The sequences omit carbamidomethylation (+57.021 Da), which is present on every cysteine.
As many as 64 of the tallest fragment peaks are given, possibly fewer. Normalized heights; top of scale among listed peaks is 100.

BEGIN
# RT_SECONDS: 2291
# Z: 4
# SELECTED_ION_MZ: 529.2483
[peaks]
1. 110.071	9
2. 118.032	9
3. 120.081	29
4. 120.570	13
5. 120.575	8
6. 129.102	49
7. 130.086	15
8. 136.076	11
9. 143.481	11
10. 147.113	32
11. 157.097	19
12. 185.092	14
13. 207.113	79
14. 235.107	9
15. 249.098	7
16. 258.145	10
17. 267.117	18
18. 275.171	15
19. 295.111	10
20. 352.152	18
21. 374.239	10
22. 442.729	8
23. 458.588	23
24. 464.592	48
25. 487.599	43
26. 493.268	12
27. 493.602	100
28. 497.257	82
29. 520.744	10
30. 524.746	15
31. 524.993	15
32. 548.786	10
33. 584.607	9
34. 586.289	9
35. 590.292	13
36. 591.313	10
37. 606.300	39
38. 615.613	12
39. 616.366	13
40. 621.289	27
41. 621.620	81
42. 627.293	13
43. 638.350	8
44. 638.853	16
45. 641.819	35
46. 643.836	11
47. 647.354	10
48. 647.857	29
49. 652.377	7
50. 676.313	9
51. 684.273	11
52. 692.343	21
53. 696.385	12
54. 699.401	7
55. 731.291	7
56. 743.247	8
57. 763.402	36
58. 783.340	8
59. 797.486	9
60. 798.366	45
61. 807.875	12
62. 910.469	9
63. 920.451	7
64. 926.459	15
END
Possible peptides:
#1 SFQHCATADAVKPDEFYK (99%)
PTMs: only the fixed ones
Chemical formula: C94H136N24O30S
Precursor mass error: +3.1 ppm
Backbone bonds with an ion: 12 of 17
Observed mass: 2112.964 Da
Residues the ladder does not order: C5-A6, A10-V11, P13-D14, E15-Y17
Fragment annotation: 147.113 (y1); 586.289 (y4); 798.366 (y6); 926.459 (y7); 548.786 (y9++); 606.300 (y10++); 641.819 (y11++); 692.343 (y12++); 807.875 (y14++); 584.607 (y15+++); 627.293 (y16+++); 676.313 (y17+++); 235.107 (b2); 731.291 (b6); 129.102 (y1-H2O); 130.086 (y1-NH3); 207.113 (a2); 524.746 (prec-H2O++++); 524.993 (prec-NH3++++); 110.071 (imm H); 120.081 (imm F); 136.076 (imm Y)

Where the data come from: Peptides were produced with trypsin as the protease. Run on Orbitrap Ascend.